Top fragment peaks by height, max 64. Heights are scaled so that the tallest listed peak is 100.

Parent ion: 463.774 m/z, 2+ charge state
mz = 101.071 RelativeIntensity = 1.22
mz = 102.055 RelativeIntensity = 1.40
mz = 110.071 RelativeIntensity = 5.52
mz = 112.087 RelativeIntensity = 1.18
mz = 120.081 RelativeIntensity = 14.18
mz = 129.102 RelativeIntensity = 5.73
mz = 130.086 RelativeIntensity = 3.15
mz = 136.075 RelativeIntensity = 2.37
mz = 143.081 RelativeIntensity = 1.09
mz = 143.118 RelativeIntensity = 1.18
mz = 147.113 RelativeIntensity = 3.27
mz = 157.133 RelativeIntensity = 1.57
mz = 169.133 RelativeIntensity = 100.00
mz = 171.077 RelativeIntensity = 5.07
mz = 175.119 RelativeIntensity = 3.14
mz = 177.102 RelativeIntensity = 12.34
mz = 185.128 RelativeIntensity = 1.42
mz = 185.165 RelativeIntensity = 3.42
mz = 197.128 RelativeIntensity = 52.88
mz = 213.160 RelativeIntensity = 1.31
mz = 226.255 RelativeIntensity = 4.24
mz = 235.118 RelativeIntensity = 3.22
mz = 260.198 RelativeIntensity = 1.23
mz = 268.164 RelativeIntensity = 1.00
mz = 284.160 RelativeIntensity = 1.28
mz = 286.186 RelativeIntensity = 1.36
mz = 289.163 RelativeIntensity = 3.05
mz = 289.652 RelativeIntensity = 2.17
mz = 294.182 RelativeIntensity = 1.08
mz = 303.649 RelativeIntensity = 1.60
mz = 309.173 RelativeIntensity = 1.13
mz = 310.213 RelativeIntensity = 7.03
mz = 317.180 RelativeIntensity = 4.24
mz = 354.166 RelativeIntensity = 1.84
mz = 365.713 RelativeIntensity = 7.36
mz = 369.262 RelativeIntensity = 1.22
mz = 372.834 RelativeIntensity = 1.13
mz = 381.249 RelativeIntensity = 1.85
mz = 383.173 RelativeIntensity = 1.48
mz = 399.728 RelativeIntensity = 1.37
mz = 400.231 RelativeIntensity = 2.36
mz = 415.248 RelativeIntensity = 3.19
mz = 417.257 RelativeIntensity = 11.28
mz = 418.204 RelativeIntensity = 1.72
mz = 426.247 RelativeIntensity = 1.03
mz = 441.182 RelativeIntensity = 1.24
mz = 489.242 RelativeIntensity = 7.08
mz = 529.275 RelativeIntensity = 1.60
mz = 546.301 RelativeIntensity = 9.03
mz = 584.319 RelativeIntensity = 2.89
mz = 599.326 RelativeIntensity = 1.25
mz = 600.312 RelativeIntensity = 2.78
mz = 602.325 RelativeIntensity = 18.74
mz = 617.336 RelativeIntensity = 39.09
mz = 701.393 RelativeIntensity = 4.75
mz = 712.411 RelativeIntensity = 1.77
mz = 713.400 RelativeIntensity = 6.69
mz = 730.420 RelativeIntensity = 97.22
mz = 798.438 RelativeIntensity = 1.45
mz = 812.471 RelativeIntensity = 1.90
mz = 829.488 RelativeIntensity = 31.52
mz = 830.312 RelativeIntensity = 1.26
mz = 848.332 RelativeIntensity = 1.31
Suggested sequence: PVLAENRK 99%
Theoretical neutral mass: 925.5345 Da
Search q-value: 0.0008
Order not fixed by the main ion series: N6-R7
Peak labels: 147.113 y1 +K; 417.257 y3 +NR; 546.301 y4 +E; 617.336 y5 +A; 309.173 y5^2; 730.420 y6 +L; 365.713 y6^2; 829.488 y7 +V; 415.248 y7^2; 197.128 b2 +PV; 310.213 b3 +L; 381.249 b4 +A; 129.102 y1-H2O; 130.086 y1-NH3; 286.186 y2-NH3; 400.231 y3-NH3; 529.275 y4-NH3; 599.326 y5-H2O; 600.312 y5-NH3; 712.411 y6-H2O; 713.400 y6-NH3; 169.133 a2; 157.133 internal LA-CO; 185.128 internal LA; 185.165 internal VL-CO; 213.160 internal VL; 102.055 E immonium; 112.087 R-NH3 immonium

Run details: Digestion of the proteins employed trypsin. Mass spectrometer used: Orbitrap Exploris 480.